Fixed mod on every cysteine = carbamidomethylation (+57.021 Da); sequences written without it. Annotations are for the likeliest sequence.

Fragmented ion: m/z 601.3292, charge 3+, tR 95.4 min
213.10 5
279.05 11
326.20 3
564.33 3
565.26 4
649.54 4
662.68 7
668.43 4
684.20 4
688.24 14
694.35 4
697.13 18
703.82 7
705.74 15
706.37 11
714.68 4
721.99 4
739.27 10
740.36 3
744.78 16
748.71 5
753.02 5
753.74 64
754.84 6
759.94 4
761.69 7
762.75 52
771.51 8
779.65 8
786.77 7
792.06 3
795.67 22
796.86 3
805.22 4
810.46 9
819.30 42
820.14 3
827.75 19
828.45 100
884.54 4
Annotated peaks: y2 +ME = 279.05; y15++ = 739.27; y16++ +L = 795.67; b2 +VI = 213.10; b3 +L = 326.20; b10 = 884.54; b14++ = 662.68; b15++ +S = 705.74; b16++ +L = 762.75; b17++ +M = 828.45; b7-H2O = 564.33; b15-H2O++ = 697.13; b16-H2O++ = 753.74; b17-H2O++ = 819.30
Ranked matches:
- VILAGGASNTPKLTSLME (confidence 0.90)
Precursor error: +0.1 ppm; Share of listed intensity explained: 68%

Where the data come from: This sample is of Schizosaccharomyces pombe OY26 origin. Conditions of this sample: strain: oy26; material: whole cell lysate; extract: in-gel digest with GluC. Digest: Glu-C. MS/MS on LTQ Orbitrap Elite, fragmentation by CID. MS2 resolution: low (0.5 m/z tolerance).